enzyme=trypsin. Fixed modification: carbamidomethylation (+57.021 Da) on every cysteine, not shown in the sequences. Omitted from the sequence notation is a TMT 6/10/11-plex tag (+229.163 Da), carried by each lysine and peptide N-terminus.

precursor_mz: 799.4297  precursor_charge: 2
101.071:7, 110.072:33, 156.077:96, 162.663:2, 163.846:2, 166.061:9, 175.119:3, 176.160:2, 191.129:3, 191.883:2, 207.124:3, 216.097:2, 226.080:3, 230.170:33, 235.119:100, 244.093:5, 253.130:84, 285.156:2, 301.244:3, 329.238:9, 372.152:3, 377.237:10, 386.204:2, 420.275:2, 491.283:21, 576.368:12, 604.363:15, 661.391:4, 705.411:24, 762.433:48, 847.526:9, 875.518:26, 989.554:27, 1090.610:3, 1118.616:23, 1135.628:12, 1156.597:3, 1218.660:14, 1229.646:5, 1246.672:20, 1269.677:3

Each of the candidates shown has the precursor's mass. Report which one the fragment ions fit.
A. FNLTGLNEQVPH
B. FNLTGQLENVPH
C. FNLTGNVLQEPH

A. The b and y ions that match come to 11 for A, 8 for B and 7 for C.

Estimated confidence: 0.99
Marked peaks: 156.077 [y1], 253.130 [y2], 377.237 [b1], 491.283 [b2], 604.363 [b3], 705.411 [b4], 762.433 [b5], 875.518 [b6], 989.554 [b7], 1118.616 [b8], 1246.672 [b9], 235.119 [y2-H2O], 1229.646 [b9-NH3], 576.368 [a3], 847.526 [a6], 1090.610 [a8], 1218.660 [a9], 216.097 [internal NE-CO], 226.080 [internal NE-H2O], 244.093 [internal NE], 285.156 [internal GLN], 372.152 [internal NEQ], 386.204 [internal NLTG], 101.071 [imm. Q], 110.072 [imm. H], 230.170 [intact tag]